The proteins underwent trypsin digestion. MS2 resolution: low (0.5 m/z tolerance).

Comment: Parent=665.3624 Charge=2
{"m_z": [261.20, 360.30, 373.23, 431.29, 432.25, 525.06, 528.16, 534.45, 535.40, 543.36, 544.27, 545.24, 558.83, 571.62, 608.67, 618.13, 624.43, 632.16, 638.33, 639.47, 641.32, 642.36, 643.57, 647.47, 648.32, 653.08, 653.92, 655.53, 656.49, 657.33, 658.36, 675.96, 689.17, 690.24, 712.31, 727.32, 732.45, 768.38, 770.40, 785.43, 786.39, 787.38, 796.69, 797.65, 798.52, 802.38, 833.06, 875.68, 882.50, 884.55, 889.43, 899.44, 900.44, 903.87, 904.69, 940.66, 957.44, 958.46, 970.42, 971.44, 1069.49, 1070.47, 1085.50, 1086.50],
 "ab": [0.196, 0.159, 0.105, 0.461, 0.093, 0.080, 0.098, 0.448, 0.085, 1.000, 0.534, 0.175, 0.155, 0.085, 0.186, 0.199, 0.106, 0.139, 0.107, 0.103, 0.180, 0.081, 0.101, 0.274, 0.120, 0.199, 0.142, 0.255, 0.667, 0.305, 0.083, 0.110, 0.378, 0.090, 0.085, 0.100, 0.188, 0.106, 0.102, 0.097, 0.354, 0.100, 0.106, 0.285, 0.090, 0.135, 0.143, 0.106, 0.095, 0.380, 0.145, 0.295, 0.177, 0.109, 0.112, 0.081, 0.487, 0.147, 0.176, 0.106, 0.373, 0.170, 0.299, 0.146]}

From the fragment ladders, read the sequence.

With m/z 665.3624 and charge 2+, the precursor has a neutral mass of 1328.710 Da.

The y ions, taken from the C-terminus, build up from water plus a proton (19.018):
y2 261.20: +242.18 = a gap that could be E + L/I, or K/Q + N
y3 360.30: +99.10 = V
y4 431.29: +70.99 = A
y6 657.33: +226.04 = a gap that could be E + P, or L/I + L/I
y7 785.43: +128.10 = K/Q
y8 900.44: +115.01 = D
y9 957.44: +57.00 = G
y10 1085.50: +128.06 = K/Q
Whole peptide (MH+) minus the last y ion: 244.22 = a gap that could be D + E, or F + P, or L/I + M, or M(+15.99) + P

The b ions, taken from the N-terminus, build up from a proton (1.007):
b(n) 373.23: +372.22 = maybe W + W
b(n) 786.39: +413.16 = an unassigned stretch
b(n) 899.44: +113.05 = L/I
b(n) 970.42: +70.98 = A
b(n) 1069.49: +99.07 = V
Last b ion to whole peptide (MH+, less water): 242.22 = a gap that could be E + L/I, or K/Q + N

Across the two ladders, b 786.39 to the complement of y 657.33: 113.00 = L/I

Together the steps give [244.22](K/Q)GD(K/Q)LLAV[242.18], with each open stretch written as its mass. L is written for L/I.

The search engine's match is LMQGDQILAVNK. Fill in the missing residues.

LM weighs 244.125, for the gap of 244.22.
NK weighs 242.138, for the gap of 242.18.
The peptide's calculated mass is 1328.712 Da.

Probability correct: 0.99
Matched peaks: 261.20 (y2), 360.30 (y3), 431.29 (y4), 657.33 (y6), 785.43 (y7), 900.44 (y8), 957.44 (y9), 1085.50 (y10), 543.36 (y10++), 373.23 (b3), 786.39 (b7), 899.44 (b8), 970.42 (b9), 1069.49 (b10), 528.16 (b5-NH3), 768.38 (y7-NH3 or b7-H2O), 656.49 (prec-H2O++), 432.25 (y4 M+1), 658.36 (y6 M+1), 787.38 (b7 M+1), 958.46 (y9 M+1), 971.44 (b9 M+1), 1070.47 (b10 M+1), 1086.50 (y10 M+1)